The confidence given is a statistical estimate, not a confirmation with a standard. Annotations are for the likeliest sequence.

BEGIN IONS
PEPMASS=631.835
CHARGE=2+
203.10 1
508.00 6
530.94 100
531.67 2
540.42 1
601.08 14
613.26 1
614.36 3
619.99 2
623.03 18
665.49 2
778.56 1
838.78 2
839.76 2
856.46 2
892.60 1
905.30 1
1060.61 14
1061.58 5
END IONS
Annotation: y9^2 530.94 | parent-H2O^2 623.03 | b8 856.46 | y9 1060.61 | y9+i 1061.58
Proposed sequence: TTPANIEEFLK (very high)
Modifications: none; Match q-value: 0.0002; Order not fixed by the main ion series: P3-E8, F9-K11

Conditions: Species listed for the study: Bathymodiolus thermophilus and Bathymodiolus azoricus. Experimental condition: material: gill tissue. Proteolytic enzyme: trypsin. MS2 resolution: low (0.5 m/z tolerance).